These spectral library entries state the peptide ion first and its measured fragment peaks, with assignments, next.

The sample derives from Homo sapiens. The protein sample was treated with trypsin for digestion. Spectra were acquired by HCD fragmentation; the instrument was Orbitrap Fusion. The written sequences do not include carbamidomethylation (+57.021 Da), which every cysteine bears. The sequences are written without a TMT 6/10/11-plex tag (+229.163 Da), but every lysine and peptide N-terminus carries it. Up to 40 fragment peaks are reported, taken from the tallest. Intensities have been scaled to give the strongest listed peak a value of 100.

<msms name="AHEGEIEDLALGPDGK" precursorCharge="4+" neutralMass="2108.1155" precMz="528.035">
<mz>155.081 175.119 213.086 226.271 230.169 243.134 272.197 323.192 358.227 363.191 377.188 383.695 392.698 417.243 419.734 429.303 433.295 433.732 438.266 457.296 498.253 521.312 542.388 546.285 546.760 547.279 548.323 555.765 570.379 603.310 645.374 647.333 683.464 702.397 753.373 766.381 784.392 796.545 897.479 1110.524</mz>
<intensity>9 38 7 29 13 9 8 28 43 8 52 28 23 16 14 9 38 15 8 81 16 9 7 24 11 8 33 99 99 7 9 75 100 12 18 12 46 29 20 10</intensity>
<ion>"" "" "" "" "intact tag" "" "" "y4 2+" "" "" "b5 2+" "" "" "" "" "" "y2" "b6 2+" "b2" "" "b7 2+" "" "" "" "b8-H2O 2+" "" "y3" "b8 2+" "" "" "y4" "" "" "y5" "b5" "" "" "" "" "b8"</ion>
</msms>
Certainty: 0.99

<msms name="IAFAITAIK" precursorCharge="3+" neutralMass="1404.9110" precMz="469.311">
<mz>120.080 136.075 145.096 157.133 159.091 173.091 175.119 183.148 197.128 226.270 230.170 249.159 301.206 315.258 343.251 376.274 414.290 424.778 481.323 487.286 489.358 529.316 533.363 542.352 560.396 561.356 604.401 630.366 631.386 632.394 658.359 661.438 745.478 779.416 781.426 782.434 783.421 807.426 828.510 846.522</mz>
<intensity>42 12 19 13 6 10 12 6 7 24 40 6 6 8 17 89 37 6 7 7 56 9 10 10 32 78 10 6 7 100 13 26 13 10 10 14 18 8 11 6</intensity>
<ion>"immonium F" "" "internal TA-CO" "" "" "internal TA" "" "" "" "" "intact tag" "" "" "a1" "b1" "y1" "b2" "" "" "" "y2" "" "a3" "" "y3" "b3" "a4" "" "" "b4" "" "y4" "b5" "" "" "" "" "" "b6-H2O" "b6"</ion>
</msms>
Certainty: 0.99

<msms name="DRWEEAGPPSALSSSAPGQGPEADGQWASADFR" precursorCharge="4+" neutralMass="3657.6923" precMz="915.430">
<mz>155.081 159.091 175.118 181.097 199.107 227.102 230.169 252.134 258.108 283.139 322.187 331.217 468.243 537.262 557.311 585.789 595.285 666.320 668.827 677.829 713.349 753.434 769.893 813.409 816.428 836.423 852.526 854.511 886.438 891.436 900.448 1037.478 1073.527 1145.584 1152.504 1153.534 1223.539 1349.674 1350.673 1449.641</mz>
<intensity>28 22 36 44 35 66 48 24 25 26 100 27 24 22 49 26 26 31 26 42 95 59 37 29 36 59 64 31 22 45 25 49 23 45 29 43 23 25 38 22</intensity>
<ion>"internal GP" "immonium W" "y1" "" "internal PE-CO" "internal PE" "intact tag" "internal GPP" "internal EAG" "internal PGQ" "y2" "" "" "b7 2+" "" "b8 2+" "y5" "y6" "b10-H2O 2+" "b10 2+" "b11 2+" "" "b12 2+" "b13 2+" "b4" "" "" "" "" "b15-H2O 2+" "b15 2+" "y9" "b7" "" "y10" "b8-NH3" "y11" "" "" "y13"</ion>
</msms>
Certainty: 0.99